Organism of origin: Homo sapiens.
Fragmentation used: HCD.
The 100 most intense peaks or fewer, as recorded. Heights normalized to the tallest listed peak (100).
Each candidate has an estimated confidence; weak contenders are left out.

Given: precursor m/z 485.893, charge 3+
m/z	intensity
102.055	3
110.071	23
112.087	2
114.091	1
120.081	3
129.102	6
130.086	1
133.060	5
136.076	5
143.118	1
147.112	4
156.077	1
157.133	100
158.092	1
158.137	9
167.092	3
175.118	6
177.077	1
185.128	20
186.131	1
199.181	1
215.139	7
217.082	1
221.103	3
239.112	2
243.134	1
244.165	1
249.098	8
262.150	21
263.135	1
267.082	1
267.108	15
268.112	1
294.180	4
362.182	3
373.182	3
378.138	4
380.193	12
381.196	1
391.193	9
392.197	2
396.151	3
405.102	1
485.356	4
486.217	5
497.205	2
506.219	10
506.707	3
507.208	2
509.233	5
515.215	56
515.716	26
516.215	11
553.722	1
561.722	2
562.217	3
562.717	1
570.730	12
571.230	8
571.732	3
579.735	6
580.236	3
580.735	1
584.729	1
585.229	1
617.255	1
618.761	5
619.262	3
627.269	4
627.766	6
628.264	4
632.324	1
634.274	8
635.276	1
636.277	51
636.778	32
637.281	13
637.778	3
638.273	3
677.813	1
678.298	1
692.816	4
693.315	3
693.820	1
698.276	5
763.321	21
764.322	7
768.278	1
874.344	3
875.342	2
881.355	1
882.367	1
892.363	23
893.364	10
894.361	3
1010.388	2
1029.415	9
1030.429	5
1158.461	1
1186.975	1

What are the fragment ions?
175.12 y1, 262.15 y2, 391.19 y3, 506.22 y4, 634.27 y5, 763.32 y6, 892.36 y7, 1029.42 y8, 515.22 y8^2, 1158.46 y9, 579.74 y9^2, 636.28 y10^2, 692.82 y11^2, 185.13 b2, 158.09 y1-NH3, 373.18 y3-H2O, 617.26 y5-NH3, 874.34 y7-H2O, 570.73 y9-H2O^2, 627.27 y10-H2O^2, 627.77 y10-NH3^2, 157.13 a2, 215.14 LE-CO internal, 217.08 ES internal, 239.11 EH-CO internal, 243.13 LE internal, 249.10 EH-H2O internal, 267.11 EH internal, 362.18 LEH-H2O internal, 378.14 EHE-H2O internal, 380.19 LEH internal, 396.15 EHE internal, 509.23 LEHE internal, 102.06 immonium E, 110.07 immonium H, 112.09 immonium R-NH3, 158.14 a2 isotope, 186.13 b2 isotope, 268.11 EH internal isotope, 381.20 LEH internal isotope, 392.20 y3 isotope, 515.72 y8^2 isotope, 516.22 y8^2 2nd isotope, 571.23 y9-H2O^2 isotope, 571.73 y9-H2O^2 2nd isotope, 580.24 y9^2 isotope, 580.74 y9^2 2nd isotope, 628.26 y10-NH3^2 isotope, 635.28 y5 isotope, 636.78 y10^2 isotope, 637.28 y10^2 2nd isotope, 637.78 y10^2 3rd isotope, 693.32 y11^2 isotope, 693.82 y11^2 2nd isotope, 764.32 y6 isotope, 875.34 y7-H2O isotope, 893.36 y7 isotope, 894.36 y7 2nd isotope

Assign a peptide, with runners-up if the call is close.
AILEHEEQDESR
ID confidence: high